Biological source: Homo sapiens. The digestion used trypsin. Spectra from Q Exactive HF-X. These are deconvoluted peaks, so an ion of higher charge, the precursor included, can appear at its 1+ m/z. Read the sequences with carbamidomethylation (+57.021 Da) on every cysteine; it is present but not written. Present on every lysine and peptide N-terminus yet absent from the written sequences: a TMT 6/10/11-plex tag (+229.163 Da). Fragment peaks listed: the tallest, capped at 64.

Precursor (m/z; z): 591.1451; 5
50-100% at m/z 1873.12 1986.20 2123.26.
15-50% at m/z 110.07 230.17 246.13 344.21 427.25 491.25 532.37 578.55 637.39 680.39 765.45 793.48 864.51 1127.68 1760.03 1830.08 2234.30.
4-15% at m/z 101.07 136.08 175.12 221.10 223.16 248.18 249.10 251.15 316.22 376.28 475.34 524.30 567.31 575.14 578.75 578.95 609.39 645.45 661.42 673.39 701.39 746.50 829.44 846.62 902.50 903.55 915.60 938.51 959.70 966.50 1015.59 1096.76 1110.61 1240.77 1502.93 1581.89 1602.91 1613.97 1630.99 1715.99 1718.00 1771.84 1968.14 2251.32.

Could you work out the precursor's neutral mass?
2950.689 Da. Working: subtract the proton mass 1.00728 from the m/z, then multiply by 5.

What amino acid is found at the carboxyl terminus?
It is arginine (R).

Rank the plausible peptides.
NM(+15.99)PLQHLLEQIKELEKER, confident, 99%

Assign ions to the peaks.
101.07: immonium Q; 110.07: immonium H; 175.12: y1; 223.16: internal-HL-28; 230.17: whole tag; 251.15: internal-HL; 316.22: a1; 344.21: b1; 427.25: b2-64; 491.25: b2; 524.30: b3-64; 637.39: b4-64; 661.42: y3; 673.39: a4; 701.39: b4; 765.45: b5-64; 829.44: b5; 902.50: b6-64; 903.55: y5; 938.51: a6; 966.50: b6; 1015.59: b7-64; 1502.93: y8; 1613.97: y9-17; 1630.99: y9; 1760.03: y10; 1873.12: y11; 1986.20: y12; 2123.26: y13; 2234.30: y14-17; 2251.32: y14

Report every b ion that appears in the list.
b1, b2, b4, b5 and b6.

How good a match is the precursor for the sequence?
Theoretical m/z = 591.1449, thus error = +0.3 ppm.